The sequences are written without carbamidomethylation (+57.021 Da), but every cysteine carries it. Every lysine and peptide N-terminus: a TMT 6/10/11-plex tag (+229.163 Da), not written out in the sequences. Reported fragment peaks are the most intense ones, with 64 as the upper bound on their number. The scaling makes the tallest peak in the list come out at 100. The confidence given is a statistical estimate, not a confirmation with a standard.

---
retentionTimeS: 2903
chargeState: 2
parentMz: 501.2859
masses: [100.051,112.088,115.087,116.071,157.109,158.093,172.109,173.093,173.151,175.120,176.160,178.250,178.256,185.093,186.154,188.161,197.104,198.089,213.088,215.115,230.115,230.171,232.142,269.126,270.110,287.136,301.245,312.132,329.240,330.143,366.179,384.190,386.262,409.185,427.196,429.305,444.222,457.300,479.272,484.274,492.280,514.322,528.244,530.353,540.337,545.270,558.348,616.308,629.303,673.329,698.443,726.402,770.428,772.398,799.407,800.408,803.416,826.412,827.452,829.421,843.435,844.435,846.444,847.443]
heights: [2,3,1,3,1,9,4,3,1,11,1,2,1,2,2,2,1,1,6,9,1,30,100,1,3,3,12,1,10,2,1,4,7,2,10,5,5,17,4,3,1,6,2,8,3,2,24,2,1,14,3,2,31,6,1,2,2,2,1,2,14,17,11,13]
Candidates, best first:
* VGATPDGR [99%]
Molecular formula: C39[13C]4H73N12[15N]O14
Theoretical neutral mass: 1000.5504 Da
Mass error: +6.8 ppm
Cleavages seen: 6 of 7
Protein: Pyruvate formate-lyase (Dhaf_1246, B8G188)
Location: 660-667
Observed mass: 1000.557 Da
Order not shown by the fragments: P5-D6
Fragment matches: y1 (175.120), y2 (232.142), y4 (444.222), y5 (545.270), y6 (616.308), y7 (673.329), b1 (329.240), b2 (386.262), b3 (457.300), b4 (558.348), b6 (770.428), b7 (827.452), y1-H2O (157.109), y1-NH3 (158.093), y2-NH3 (215.115), y3-NH3 (330.143), y4-NH3 (427.196), y5-NH3 (528.244), b4-H2O (540.337), a1 (301.245), a3 (429.305), a4 (530.353), parent-H2O++ (492.280), int AT (173.093), int PD-CO (185.093), int PD (213.088), int GAT (230.115), int PDG (270.110), R-NH3 immonium (112.088), tag ion (230.171)

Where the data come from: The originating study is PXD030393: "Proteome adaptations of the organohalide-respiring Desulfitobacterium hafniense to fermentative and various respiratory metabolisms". Sample species: Desulfitobacterium hafniense DCB-2. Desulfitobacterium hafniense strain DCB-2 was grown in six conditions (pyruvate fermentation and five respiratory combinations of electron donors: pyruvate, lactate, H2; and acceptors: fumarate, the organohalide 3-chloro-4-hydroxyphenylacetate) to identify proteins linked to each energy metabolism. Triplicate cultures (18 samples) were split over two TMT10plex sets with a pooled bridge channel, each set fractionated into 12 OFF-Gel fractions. The sample: strain: DCB-2; material: cells; extract: OFF-Gel peptide fraction; fraction: 06. Protein digestion was performed with trypsin. Instrument used: Orbitrap Fusion Lumos. Fragmentation used: HCD.